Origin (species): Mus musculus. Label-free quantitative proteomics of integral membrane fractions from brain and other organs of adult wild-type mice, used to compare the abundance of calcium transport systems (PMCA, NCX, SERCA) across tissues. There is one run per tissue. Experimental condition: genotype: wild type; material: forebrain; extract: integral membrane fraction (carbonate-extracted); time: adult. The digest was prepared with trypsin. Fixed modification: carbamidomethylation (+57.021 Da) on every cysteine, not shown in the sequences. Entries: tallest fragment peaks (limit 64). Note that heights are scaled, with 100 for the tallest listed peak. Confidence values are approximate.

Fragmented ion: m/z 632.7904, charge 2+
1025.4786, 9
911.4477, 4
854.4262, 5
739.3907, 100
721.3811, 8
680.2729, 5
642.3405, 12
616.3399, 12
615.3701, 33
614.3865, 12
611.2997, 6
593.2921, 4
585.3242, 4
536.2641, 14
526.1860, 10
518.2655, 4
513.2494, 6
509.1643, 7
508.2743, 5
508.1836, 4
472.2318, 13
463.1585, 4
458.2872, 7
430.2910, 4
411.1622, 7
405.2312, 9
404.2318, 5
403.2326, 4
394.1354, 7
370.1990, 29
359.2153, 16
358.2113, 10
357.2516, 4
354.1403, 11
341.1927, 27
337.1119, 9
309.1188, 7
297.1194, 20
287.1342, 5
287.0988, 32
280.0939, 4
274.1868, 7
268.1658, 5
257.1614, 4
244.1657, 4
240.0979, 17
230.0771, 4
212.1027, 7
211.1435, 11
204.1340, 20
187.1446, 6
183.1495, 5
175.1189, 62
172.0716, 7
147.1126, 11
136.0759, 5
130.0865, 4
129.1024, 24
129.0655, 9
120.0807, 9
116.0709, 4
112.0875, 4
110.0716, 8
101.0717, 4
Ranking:
1. (pyro)-QQGGGDPGLMHGK [0.99]
Formula: C52H81N17O18S | Error: -0.3 ppm | Matched intensity: 60% | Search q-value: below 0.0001 | Observed mass: 1263.566 Da | Order not fixed by the main ion series: Q1-Q2
Fragment matches:
ion	m/z
imm Q	101.0717
imm H	110.0716
y1-H2O	129.1024
y1-NH3	130.0865
y1	147.1126
internal GGG	172.0716
y2	204.1340
a2	212.1027
internal GGD	230.0771
b2	240.0979
internal PGL	268.1658
b3-NH3	280.0939
internal GGGD	287.0988
b3	297.1194
b4-NH3	337.1119
y3	341.1927
b4	354.1403
y7^2	370.1990
b5-NH3	394.1354
b5	411.1622
y4	472.2318
b6-H2O	508.1836
b6-NH3	509.1643
y11^2	513.2494
b6	526.1860
internal PGLMH	536.2641
y5	585.3242
y6	642.3405
y7	739.3907
y8	854.4262
y9	911.4477
y11	1025.4786